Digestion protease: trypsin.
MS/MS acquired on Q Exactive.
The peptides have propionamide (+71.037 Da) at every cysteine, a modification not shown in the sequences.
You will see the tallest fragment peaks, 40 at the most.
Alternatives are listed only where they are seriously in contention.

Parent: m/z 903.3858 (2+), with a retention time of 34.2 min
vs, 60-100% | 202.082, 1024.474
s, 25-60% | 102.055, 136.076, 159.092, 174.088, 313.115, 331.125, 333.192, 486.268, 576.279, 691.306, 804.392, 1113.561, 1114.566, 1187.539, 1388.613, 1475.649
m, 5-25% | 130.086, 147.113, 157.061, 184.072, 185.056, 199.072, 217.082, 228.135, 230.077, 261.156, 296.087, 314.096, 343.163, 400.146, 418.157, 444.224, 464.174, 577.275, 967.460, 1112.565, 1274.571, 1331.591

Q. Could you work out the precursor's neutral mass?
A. Applying (m/z − 1.00728) × 2 yields 1804.757 Da.

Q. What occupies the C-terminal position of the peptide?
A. K = lysine.

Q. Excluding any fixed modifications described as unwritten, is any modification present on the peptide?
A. No reportable modification.

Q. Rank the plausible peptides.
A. NSESGGSYGYLDNEWK
Chance of being right: 99%

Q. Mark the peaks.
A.
  147.113 y(1)
  333.192 y(2)
  576.279 y(4)
  691.306 y(5)
  804.392 y(6)
  967.460 y(7)
  1024.474 y(8)
  1187.539 y(9)
  1274.571 y(10)
  1331.591 y(11)
  1388.613 y(12)
  1475.649 y(13)
  202.082 b(2)
  331.125 b(3)
  418.157 b(4)
  130.086 y(1)-NH3
  444.224 y(3)-H2O
  184.072 b(2)-H2O
  185.056 b(2)-NH3
  313.115 b(3)-H2O
  314.096 b(3)-NH3
  400.146 b(4)-H2O
  174.088 a(2)
  199.072 internal SE-H2O
  217.082 internal SE
  230.077 internal DN
  343.163 internal LDN
  102.055 immonium E
  136.076 immonium Y
  159.092 immonium W

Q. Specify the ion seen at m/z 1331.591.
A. The signal at m/z 1331.591 corresponds to y(11), namely the last 11 residues (GSYGYLDNEWK), charge 1+.

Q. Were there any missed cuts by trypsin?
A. No missed sites.